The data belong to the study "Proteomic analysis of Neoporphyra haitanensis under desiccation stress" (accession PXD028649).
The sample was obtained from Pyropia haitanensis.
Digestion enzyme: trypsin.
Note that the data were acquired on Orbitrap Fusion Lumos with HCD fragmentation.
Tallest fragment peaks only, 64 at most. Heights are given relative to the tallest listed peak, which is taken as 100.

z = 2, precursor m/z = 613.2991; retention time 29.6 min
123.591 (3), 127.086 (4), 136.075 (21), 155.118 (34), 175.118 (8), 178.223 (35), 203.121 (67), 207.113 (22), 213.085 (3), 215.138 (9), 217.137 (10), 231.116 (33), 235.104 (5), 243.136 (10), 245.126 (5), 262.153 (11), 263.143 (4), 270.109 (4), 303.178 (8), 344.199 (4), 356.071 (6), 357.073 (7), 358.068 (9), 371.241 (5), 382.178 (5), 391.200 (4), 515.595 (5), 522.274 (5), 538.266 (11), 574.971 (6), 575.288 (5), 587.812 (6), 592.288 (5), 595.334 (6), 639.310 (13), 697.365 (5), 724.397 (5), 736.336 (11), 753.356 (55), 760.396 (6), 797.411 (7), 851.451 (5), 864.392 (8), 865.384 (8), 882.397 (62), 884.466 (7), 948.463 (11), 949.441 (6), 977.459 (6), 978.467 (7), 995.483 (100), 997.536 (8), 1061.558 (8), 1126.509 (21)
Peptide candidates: {"VMLENTFESR": 0.99}
Chemical formula: C52H84N14O18S
Theoretical neutral mass: 1224.5809 Da
Mass error: +2.3 ppm
Intensity explained: 61%
Bonds covered: 9 of 9
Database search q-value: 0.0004
Precursor neutral mass: 1224.584 Da
Annotated peaks:
123.591 3 n/a
127.086 4 n/a
136.075 21 n/a
155.118 34 n/a
175.118 8 y1
178.223 35 n/a
203.121 67 a2
207.113 22 n/a
213.085 3 n/a
215.138 9 int(LE-CO)
217.137 10 n/a
231.116 33 b2
235.104 5 n/a
243.136 10 int(LE)
245.126 5 y2-NH3
262.153 11 y2
263.143 4 n/a
270.109 4 n/a
303.178 8 n/a
344.199 4 b3
356.071 6 n/a
357.073 7 n/a
358.068 9 n/a
371.241 5 n/a
382.178 5 n/a
391.200 4 y3
515.595 5 n/a
522.274 5 n/a
538.266 11 y4
574.971 6 n/a
575.288 5 n/a
587.812 6 n/a
592.288 5 n/a
595.334 6 n/a
639.310 13 y5
697.365 5 n/a
724.397 5 n/a
736.336 11 y6-NH3
753.356 55 y6
760.396 6 n/a
797.411 7 n/a
851.451 5 n/a
864.392 8 y7-H2O
865.384 8 y7-NH3
882.397 62 y7
884.466 7 n/a
948.463 11 n/a
949.441 6 n/a
977.459 6 y8-H2O
978.467 7 y8-NH3
995.483 100 y8
997.536 8 n/a
1061.558 8 n/a
1126.509 21 y9